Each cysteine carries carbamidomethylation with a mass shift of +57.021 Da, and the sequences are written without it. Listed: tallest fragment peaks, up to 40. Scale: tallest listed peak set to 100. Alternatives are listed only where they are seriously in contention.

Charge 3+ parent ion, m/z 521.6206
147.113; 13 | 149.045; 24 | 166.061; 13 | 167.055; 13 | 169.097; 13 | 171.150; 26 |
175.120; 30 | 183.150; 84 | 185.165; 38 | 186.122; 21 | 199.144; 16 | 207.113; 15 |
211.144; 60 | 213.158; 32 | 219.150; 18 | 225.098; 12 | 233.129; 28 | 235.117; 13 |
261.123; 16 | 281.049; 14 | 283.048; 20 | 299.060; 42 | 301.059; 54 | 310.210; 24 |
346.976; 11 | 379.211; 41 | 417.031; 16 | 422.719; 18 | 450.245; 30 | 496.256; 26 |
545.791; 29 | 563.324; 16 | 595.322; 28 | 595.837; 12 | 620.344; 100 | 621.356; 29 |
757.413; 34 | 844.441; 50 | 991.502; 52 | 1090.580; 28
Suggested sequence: YPLVVFSHGLGAFR
How sure: 0.99
Molecular formula: C76H111N19O17; Backbone bonds with an ion: 10 of 13; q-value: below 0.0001; Protein: Platelet-activating factor acetylhydrolase (PLA2G7, Q13093); Neutral mass: 1561.840 Da; Order not fixed by the main ion series: Y1-P2, G11-F13
Interpreted peaks:
147.113; 13 "?" | 149.045; 24 "?" | 166.061; 13 "?" | 167.055; 13 "?" | 169.097; 13 "?" | 171.150; 26 "internal-VV-CO" |
175.120; 30 "y1" | 183.150; 84 "internal-PL-CO" | 185.165; 38 "internal-LV-CO" | 186.122; 21 "?" | 199.144; 16 "internal-VV" | 207.113; 15 "?" |
211.144; 60 "internal-PL" | 213.158; 32 "internal-LV" | 219.150; 18 "?" | 225.098; 12 "internal-SH" | 233.129; 28 "a2" | 235.117; 13 "?" |
261.123; 16 "b2" | 281.049; 14 "?" | 283.048; 20 "?" | 299.060; 42 "?" | 301.059; 54 "?" | 310.210; 24 "internal-PLV" |
346.976; 11 "?" | 379.211; 41 "y7++" | 417.031; 16 "?" | 422.719; 18 "y8++" | 450.245; 30 "y4" | 496.256; 26 "y9++" |
545.791; 29 "y10++" | 563.324; 16 "y5" | 595.322; 28 "y11++" | 595.837; 12 "?" | 620.344; 100 "y6" | 621.356; 29 "?" |
757.413; 34 "y7" | 844.441; 50 "y8" | 991.502; 52 "y9" | 1090.580; 28 "y10"

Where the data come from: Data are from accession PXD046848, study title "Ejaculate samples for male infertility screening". Taxon: Homo sapiens. Experimental condition: material: whole ejaculate; clinical group: healthy normozoospermic fertile. The protease here was trypsin. Mass spectrometer: Q Exactive HF.